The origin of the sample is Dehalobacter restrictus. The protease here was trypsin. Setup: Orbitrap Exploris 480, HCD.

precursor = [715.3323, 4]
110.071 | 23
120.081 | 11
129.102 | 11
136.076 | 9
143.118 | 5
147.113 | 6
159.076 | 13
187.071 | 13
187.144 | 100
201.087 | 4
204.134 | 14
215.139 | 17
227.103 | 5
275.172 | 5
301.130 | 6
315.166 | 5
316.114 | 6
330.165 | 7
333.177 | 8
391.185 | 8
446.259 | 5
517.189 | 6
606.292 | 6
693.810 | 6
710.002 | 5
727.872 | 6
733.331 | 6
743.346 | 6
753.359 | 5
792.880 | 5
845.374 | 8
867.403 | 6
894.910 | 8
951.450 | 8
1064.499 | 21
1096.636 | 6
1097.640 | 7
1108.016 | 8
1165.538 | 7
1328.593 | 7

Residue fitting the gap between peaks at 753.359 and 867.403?
Gap of 114.044 observed, consistent with residue mass 114.043 for asparagine (N).

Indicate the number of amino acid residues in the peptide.
The peptide is 25 residues long.

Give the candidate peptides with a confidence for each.
TLDAENSPELVSHHGQEFNFC(+57.02)LEGK 99%

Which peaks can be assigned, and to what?
- 110.071: imm(H)
- 120.081: imm(F)
- 129.102: y1-H2O
- 147.113: y1
- 159.076: internal-DA-CO
- 187.071: internal-DA
- 187.144: a2
- 201.087: internal-AE
- 204.134: y2
- 215.139: b2
- 227.103: internal-PE
- 315.166: y3-H2O
- 316.114: internal-DAE
- 330.165: b3
- 333.177: y3
- 446.259: y4
- 606.292: y5
- 710.002: y18^3+
- 733.331: y12^2+
- 753.359: y6
- 845.374: y14^2+
- 867.403: y7
- 894.910: y15^2+
- 951.450: y16^2+
- 1064.499: y18^2+
- 1108.016: y19^2+
- 1328.593: y11

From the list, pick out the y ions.
y1, y2, y3, y4, y5, y6, y7, y11, y12, y14, y15, y16, y18 and y19.

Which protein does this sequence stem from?
Cupin domain-containing protein (GQ588_08050, A0A857DKB2), residues 114 to 138.